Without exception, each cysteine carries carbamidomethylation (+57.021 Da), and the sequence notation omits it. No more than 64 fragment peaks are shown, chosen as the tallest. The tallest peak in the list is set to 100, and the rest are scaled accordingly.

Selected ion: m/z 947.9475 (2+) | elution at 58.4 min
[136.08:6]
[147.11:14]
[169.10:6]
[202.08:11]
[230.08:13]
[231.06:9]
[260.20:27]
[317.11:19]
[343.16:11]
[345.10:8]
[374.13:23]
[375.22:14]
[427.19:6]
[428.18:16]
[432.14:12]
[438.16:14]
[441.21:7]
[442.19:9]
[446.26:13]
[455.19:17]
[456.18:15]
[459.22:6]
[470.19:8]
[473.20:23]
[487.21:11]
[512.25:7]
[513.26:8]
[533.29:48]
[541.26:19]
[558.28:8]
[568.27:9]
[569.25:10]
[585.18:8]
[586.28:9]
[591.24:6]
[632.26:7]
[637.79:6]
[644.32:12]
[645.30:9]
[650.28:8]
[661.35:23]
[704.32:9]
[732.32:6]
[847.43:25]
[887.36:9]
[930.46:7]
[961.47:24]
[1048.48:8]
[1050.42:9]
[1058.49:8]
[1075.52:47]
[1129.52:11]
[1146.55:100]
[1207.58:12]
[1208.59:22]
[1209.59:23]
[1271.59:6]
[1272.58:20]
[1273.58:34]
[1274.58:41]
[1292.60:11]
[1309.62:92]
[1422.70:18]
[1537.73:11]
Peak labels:
imm Y: 136.08
y1: 147.11
internal-SN: 202.08
internal-ND: 230.08
y2: 260.20
internal-SND: 317.11
internal-NDL: 343.16
internal-GSND: 374.13
y3: 375.22
y4: 446.26
b5-H2O: 455.19
b5-NH3: 456.18
b5: 473.20
y5: 533.29
a6: 558.28
b6-H2O: 568.27
b6-NH3: 569.25
b6: 586.28
y6-NH3: 644.32
y6: 661.35
b7-NH3: 732.32
y7: 847.43
y8: 961.47
y9-NH3: 1058.49
y9: 1075.52
y10-NH3: 1129.52
y10: 1146.55
y11-NH3: 1292.60
y11: 1309.62
y12: 1422.70
y13: 1537.73
Match: VGSNDLYANNWQSADIK, probability 99%
Formula: C82H123N23O29; Calculated monoisotopic mass: 1893.8857 Da; Precursor mass error: -2.8 ppm; Matched intensity: 63%; Bond coverage: 13 of 16; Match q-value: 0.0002; Organism: Segatella baroniae; Neutral mass: 1893.880 Da; Residues whose order the peaks leave open: V1-N4

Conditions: Sampled organism(s): Segatella baroniae B14. The sample: strain: B14; material: cells; medium: M2-B. Enzyme: trypsin. The fragmentation method was HCD, and the measurements were made on Q Exactive HF.